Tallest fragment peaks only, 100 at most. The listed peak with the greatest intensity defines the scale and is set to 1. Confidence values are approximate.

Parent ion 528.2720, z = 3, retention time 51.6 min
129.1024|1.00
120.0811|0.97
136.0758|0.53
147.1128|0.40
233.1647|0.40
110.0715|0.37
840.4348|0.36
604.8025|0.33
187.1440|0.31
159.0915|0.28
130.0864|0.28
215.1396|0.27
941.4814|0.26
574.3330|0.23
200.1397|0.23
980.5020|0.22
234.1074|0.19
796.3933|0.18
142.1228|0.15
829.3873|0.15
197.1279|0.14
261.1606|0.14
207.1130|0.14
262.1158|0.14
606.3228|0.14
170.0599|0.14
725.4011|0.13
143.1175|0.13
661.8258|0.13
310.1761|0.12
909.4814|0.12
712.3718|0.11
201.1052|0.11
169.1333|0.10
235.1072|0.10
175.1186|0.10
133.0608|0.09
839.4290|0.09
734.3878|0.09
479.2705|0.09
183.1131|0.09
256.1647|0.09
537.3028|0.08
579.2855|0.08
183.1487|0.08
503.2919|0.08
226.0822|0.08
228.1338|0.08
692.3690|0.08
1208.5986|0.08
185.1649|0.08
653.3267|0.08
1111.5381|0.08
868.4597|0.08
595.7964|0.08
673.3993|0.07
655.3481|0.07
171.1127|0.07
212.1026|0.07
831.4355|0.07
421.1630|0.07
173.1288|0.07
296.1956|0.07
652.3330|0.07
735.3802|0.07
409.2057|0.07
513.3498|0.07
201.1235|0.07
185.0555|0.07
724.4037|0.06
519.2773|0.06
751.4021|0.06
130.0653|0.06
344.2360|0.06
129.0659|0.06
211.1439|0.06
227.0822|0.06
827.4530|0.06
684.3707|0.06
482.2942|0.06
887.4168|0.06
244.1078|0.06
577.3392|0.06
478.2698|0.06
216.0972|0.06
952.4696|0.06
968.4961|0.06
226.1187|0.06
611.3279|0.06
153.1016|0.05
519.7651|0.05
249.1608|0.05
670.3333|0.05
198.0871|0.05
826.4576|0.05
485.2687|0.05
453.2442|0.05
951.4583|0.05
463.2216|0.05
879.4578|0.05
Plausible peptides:
* IFNPMTQVDKFDK (confidence 99%)
Modifications: none
Elemental formula: C72H111N17O21S
Precursor mass error: +5.1 ppm
Backbone bonds with an ion: 10 of 12
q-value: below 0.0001
Fragment ions: 129.1024 is y1-H2O+, 120.0811 is immonium F, 147.1128 is y1+, 233.1647 is a2+, 604.8025 is y10++, 130.0864 is y1-NH3+, 980.5020 is y8+, 261.1606 is b2+, 661.8258 is y11++, 537.3028 is y4+, 579.2855 is b10-NH3++, 1208.5986 is y10+, 1111.5381 is y9+, 595.7964 is y10-H2O++, 652.3330 is y5+, 409.2057 is y3+, 751.4021 is y6+, 879.4578 is y7+

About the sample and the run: The biological material was derived from Maribacter sp. MAR_2009_72. Experimental condition: strain: MAR_2009_72 (DSM 29384); material: cells; medium: HaHa_100V with 0.3 g/L casamino acids; treatment: galactose; dose: 2 g/L; time: harvest at OD600 0.25. Protease used: trypsin. These are HCD spectra acquired on Q Exactive HF.